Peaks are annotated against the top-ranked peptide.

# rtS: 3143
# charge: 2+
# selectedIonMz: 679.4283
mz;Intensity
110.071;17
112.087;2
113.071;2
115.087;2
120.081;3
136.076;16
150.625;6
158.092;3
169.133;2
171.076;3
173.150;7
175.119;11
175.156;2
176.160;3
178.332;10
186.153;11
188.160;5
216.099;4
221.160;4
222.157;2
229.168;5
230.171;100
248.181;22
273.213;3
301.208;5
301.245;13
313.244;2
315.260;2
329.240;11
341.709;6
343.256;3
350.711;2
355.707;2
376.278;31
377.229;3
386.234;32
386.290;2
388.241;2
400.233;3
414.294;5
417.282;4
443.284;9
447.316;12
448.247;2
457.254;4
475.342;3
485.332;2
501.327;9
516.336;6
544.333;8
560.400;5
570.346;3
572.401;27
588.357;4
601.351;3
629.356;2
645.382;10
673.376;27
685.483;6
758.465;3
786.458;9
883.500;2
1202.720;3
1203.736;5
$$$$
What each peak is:
m/z 376.278: y1
m/z 475.342: y2
m/z 572.401: y3
m/z 685.483: y4
m/z 329.240: b1
m/z 443.284: b2
m/z 544.333: b3
m/z 673.376: b4
m/z 786.458: b5
m/z 301.245: a1
m/z 516.336: a3
m/z 645.382: a4
m/z 758.465: a5
m/z 230.171: cleaved tag
Potential peptides: {"[+229.1629]-VNTELPVK[+229.1629]": "99%"}
Modifications: a TMT 6/10/11-plex tag on the N-terminus and a TMT 6/10/11-plex tag on K8; Neutral mass: 1356.842 Da

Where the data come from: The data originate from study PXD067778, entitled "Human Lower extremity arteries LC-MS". organism=Homo sapiens. Sample conditions: material: lower extremity artery. Digestion was done with trypsin. Which instrument and fragmentation? TripleTOF 5600 and HCD.